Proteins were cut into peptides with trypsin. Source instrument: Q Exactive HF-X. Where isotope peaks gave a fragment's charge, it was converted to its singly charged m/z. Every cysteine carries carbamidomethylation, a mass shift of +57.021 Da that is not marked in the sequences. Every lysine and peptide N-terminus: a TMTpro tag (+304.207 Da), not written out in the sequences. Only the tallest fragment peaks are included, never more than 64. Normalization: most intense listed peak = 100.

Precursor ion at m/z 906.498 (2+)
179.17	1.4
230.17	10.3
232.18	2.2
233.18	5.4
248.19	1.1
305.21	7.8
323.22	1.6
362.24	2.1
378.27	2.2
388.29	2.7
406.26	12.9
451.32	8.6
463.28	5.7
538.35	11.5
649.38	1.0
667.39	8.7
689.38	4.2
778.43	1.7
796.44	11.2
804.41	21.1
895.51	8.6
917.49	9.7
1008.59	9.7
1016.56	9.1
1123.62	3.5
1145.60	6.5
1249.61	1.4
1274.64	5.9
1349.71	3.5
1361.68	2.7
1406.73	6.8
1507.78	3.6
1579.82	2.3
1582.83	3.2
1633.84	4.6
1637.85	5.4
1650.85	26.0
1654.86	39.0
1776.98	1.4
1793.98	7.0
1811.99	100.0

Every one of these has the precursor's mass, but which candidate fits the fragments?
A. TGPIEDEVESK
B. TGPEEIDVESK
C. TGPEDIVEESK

Option C. Matched b and y ions per candidate: 12 for A, 12 for B and 18 for C.

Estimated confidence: very strong
Fragment assignments: 451.32 (y1 +K), 538.35 (y2 +S), 667.39 (y3 +E), 796.44 (y4 +E), 895.51 (y5 +V), 1008.59 (y6 +I), 1123.62 (y7 +D), 1349.71 (y9 +PE), 1406.73 (y10 +G), 406.26 (b1 +T), 463.28 (b2 +G), 689.38 (b4 +PE), 804.41 (b5 +D), 917.49 (b6 +I), 1016.56 (b7 +V), 1145.60 (b8 +E), 1274.64 (b9 +E), 1361.68 (b10 +S), 649.38 (y3-H2O), 778.43 (y4-H2O), 378.27 (a1), 1811.99 (p), 305.21 (cleaved tag)